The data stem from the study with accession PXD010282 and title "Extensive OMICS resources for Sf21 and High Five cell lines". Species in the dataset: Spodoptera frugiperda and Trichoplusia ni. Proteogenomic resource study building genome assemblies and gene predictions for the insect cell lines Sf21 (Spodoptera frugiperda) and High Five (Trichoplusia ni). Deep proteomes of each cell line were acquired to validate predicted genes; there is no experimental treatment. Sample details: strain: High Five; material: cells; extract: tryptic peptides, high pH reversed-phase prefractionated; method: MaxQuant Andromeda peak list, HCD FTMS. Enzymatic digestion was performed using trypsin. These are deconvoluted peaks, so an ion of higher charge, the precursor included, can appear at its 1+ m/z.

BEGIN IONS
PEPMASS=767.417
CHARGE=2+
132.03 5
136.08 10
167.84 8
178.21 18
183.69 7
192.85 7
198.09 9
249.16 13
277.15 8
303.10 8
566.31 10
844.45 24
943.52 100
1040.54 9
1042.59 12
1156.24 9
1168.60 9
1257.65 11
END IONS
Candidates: {"LYNTVVDDVIAGVR": 0.90}
Mods: none; Formula: C68H112N18O22; Calculated monoisotopic mass: 1532.8199 Da; Backbone bonds with an ion: 4 of 13; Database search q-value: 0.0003; Observed mass: 1532.819 Da
Peak annotations:
y8+ 844.45
y9+ 943.52
y10+ 1042.59
b2+ 277.15
a2+ 249.16
imm Y 136.08